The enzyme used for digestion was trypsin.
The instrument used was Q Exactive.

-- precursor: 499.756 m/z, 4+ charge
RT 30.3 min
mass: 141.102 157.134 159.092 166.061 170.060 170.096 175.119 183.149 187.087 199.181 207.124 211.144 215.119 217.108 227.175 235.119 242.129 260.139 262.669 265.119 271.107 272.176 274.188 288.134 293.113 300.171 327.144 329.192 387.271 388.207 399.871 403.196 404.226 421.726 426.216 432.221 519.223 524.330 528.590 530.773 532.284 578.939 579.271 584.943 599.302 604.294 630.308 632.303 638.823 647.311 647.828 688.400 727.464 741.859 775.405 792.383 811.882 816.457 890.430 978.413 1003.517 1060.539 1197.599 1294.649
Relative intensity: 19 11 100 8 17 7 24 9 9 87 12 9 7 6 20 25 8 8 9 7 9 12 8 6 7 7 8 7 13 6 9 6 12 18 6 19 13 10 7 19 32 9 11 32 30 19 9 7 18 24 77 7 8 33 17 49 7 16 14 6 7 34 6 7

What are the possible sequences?
ILWTGMPHGLDKDQTQR (high)

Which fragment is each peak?
159.092: imm W, 175.119: y1, 199.181: a2, 207.124: PH-CO internal, 227.175: b2, 235.119: PH internal, 260.139: WT-CO internal, 272.176: LW-CO internal, 288.134: WT internal, 300.171: LW internal, 388.207: y6²⁺, 399.871: y10³⁺, 404.226: y3, 432.221: y11³⁺, 528.590: y14³⁺, 530.773: y9²⁺, 532.284: y4, 599.302: y10²⁺, 638.823: y11-H2O²⁺, 647.311: y5, 647.828: y11²⁺, 741.859: y13²⁺, 775.405: y6, 792.383: y14²⁺, 890.430: y7, 1003.517: y8, 1060.539: y9, 1197.599: y10, 1294.649: y11

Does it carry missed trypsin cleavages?
1, namely after K12.